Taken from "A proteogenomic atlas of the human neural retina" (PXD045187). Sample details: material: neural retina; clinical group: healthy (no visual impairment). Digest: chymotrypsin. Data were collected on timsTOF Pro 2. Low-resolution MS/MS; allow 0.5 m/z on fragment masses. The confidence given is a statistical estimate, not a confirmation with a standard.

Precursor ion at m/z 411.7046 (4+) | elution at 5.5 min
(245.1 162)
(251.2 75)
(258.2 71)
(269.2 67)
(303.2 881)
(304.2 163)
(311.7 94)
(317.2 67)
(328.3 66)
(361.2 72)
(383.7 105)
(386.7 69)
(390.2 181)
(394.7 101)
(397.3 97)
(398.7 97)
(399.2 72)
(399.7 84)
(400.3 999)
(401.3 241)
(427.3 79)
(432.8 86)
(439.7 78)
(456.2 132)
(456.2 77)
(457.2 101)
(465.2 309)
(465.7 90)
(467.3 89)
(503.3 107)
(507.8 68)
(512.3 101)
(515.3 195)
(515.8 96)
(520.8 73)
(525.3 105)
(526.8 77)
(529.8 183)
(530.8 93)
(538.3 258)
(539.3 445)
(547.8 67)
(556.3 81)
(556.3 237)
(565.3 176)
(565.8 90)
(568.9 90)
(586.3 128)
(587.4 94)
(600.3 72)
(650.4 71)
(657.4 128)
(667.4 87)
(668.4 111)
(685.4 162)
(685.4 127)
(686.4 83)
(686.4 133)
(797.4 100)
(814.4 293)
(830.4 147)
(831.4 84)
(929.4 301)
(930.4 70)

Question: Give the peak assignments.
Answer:
303.2	y2
400.3	y3
515.3	y4
258.2	y4(2+)
586.3	y5
830.4	y7
427.3	b4
556.3	b5
685.4	b6
814.4	b7
929.4	b8
465.2	b8(2+)
529.8	b9(2+)
565.3	b10(2+)
600.3	y10-H2O(2+)
538.3	b5-H2O
539.3	b5-NH3
667.4	b6-H2O
668.4	b6-NH3
398.7	b7-H2O(2+)
456.2	b8-H2O(2+)
520.8	b9-H2O(2+)
328.3	a3
657.4	a6
401.3	y3 isotope
831.4	y7 isotope
930.4	b8 isotope

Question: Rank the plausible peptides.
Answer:
1) KRAAEEEDEADPKR (confident, 99%)

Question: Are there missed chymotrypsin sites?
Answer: No site was missed.